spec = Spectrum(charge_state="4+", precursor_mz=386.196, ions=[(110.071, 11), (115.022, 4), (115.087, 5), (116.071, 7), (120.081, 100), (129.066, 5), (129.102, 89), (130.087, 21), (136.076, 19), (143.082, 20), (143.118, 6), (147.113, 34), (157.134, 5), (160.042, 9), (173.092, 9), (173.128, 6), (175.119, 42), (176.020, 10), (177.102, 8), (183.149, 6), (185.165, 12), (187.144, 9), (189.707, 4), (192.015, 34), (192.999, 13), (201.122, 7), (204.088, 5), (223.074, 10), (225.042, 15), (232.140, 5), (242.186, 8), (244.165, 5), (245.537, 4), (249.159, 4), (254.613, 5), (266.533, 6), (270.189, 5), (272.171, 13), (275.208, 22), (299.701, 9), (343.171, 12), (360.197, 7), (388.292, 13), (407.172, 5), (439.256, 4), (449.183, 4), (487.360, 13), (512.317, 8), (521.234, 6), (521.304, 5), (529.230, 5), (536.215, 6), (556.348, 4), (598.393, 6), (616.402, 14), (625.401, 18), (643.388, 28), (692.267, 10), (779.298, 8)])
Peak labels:
y1+: 147.113
y2+: 275.208
y3+: 388.292
y4+: 487.360
y5+: 616.402
y8++: 439.256
b3+: 407.172
b3++: 204.088
b4+: 536.215
b7+: 779.298
y1-H2O+: 129.102
y1-NH3+: 130.087
y5-H2O+: 598.393
y5-H2O++: 299.701
a2+: 223.074
internal M(diox)RE: 449.183
imm. F: 120.081
Sequence: SM(diox)REEGGFEVIKK (highly likely, 85%); anything else (less likely, 15%)
Theoretical neutral mass: 1540.7555 Da
Share of listed intensity explained: 46%
Cleavages seen: 9 of 12
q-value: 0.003
Observed mass: 1540.755 Da

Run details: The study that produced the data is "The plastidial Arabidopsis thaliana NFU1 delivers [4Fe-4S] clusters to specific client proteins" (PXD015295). The biological material was derived from Arabidopsis thaliana. The digest was prepared with trypsin. The instrument used was Q Exactive. Note that fragments of known charge are reported as if singly charged.